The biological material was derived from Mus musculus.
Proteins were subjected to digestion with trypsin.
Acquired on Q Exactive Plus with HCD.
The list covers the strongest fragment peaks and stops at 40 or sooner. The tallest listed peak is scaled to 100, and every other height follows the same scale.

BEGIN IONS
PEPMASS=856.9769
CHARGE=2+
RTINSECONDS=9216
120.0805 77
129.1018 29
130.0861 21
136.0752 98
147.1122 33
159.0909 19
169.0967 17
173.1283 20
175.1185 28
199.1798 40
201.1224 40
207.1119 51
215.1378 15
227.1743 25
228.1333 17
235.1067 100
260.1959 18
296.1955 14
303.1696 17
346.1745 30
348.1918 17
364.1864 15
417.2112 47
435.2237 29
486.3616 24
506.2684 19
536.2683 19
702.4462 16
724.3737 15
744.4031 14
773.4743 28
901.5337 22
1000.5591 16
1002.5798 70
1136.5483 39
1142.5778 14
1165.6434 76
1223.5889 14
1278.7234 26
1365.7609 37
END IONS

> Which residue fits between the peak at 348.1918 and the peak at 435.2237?
The step is 87.0319; serine (S) has residue mass 87.0320 and matches it.

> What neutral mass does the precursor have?
That works out to 1711.939 Da: (m/z − 1.00728) × 2.

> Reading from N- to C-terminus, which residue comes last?
Residue: lysine (K).

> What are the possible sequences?
1) YALSLYTQATDLLIK (almost certain)

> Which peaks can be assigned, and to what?
129.1018 = y1-H2O+, 130.0861 = y1-NH3+, 136.0752 = immonium Y, 147.1122 = y1+, 173.1283 = internal LS-CO, 199.1798 = internal LL-CO, 201.1224 = internal LS, 207.1119 = a2+, 227.1743 = internal LL, 235.1067 = b2+, 260.1959 = y2+, 346.1745 = internal SLY-H2O, 348.1918 = b3+, 364.1864 = internal SLY, 417.2112 = b4-H2O+, 435.2237 = b4+, 486.3616 = y4+, 773.4743 = y7+, 901.5337 = y8+, 1002.5798 = y9+, 1165.6434 = y10+, 1278.7234 = y11+, 1365.7609 = y12+

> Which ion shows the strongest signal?
Assignment for m/z 235.1067: b2+, i.e. the first 2 residues (YA), charge 1+.

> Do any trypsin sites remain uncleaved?
No, none.